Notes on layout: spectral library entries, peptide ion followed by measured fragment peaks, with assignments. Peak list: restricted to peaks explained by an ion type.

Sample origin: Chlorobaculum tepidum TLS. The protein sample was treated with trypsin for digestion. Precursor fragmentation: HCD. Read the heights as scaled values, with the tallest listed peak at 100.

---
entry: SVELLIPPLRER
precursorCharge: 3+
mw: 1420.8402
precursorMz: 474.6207
x: [187.107, 199.180, 201.123, 215.139, 225.123, 227.175, 229.118, 243.133, 316.150, 335.703, 356.218, 375.718, 384.229, 440.772, 497.313, 553.856, 593.338, 609.376, 618.377, 653.371, 670.401, 750.427, 767.452]
height: [32, 15, 8, 16, 5, 10, 7, 31, 15, 11, 14, 4, 100, 20, 19, 19, 6, 5, 50, 6, 13, 19, 58]
label: ["b2", "internal-LL-CO", "internal-VE-CO", "internal-EL-CO", "internal-EL-H2O", "internal-LL", "internal-VE", "internal-EL", "b3", "y5²⁺", "internal-ELL", "y6-NH3²⁺", "y6²⁺", "y7²⁺", "y8²⁺", "y9²⁺", "internal-PPLRE", "y10-H2O²⁺", "y10²⁺", "y5-NH3", "y5", "y6-NH3", "y6"]
ID confidence: 0.99

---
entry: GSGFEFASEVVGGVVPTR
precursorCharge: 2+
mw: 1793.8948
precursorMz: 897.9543
x: [184.071, 197.128, 205.097, 217.083, 249.123, 277.118, 313.187, 316.150, 334.140, 356.193, 373.219, 460.184, 472.288, 625.260, 628.379, 685.399, 784.467, 883.536, 1012.578, 1099.609, 1170.647, 1317.716, 1446.756]
height: [7, 5, 10, 6, 7, 16, 7, 9, 11, 21, 46, 8, 24, 6, 19, 61, 54, 39, 41, 100, 84, 66, 28]
label: ["b3-H2O", "internal-VP", "internal-GF", "internal-SE", "internal-FE-CO", "internal-FE", "internal-VVGG", "internal-SEV", "internal-GFE", "y3-NH3", "y3", "b5-H2O", "y4", "b6", "y6", "y7", "y8", "y9", "y10", "y11", "y12", "y13", "y14"]
ID confidence: 0.99

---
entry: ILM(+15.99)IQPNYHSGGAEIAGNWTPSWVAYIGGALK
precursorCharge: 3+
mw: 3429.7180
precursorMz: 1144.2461
x: [185.092, 199.180, 227.175, 233.132, 242.150, 260.197, 261.127, 299.172, 310.213, 334.176, 353.161, 371.172, 374.211, 388.256, 389.185, 445.277, 470.240, 487.295, 502.271, 541.278, 551.358, 558.360, 615.354, 704.340, 721.424, 792.461, 891.530, 1077.605, 1164.645, 1261.693, 1362.739, 1527.717]
height: [14, 22, 29, 38, 9, 8, 53, 11, 9, 10, 14, 17, 83, 10, 27, 52, 15, 15, 13, 23, 8, 35, 9, 19, 37, 49, 20, 14, 9, 100, 27, 12]
label: ["internal-PS", "a2", "b2", "internal-LM(+15.99)-CO", "internal-IQ", "y2", "internal-LM(+15.99)", "internal-IGGA", "b3-CH4SO", "internal-VAY", "internal-PSW-H2O", "internal-PSW", "b3", "y4", "internal-M(+15.99)IQ", "y5", "internal-PSWV", "b4", "internal-LM(+15.99)IQ", "internal-PSWVA", "b5-CH4SO", "y6", "b5", "internal-PSWVAY", "y7", "y8", "y9", "y10", "y11", "y12", "y13", "b14"]
ID confidence: 0.99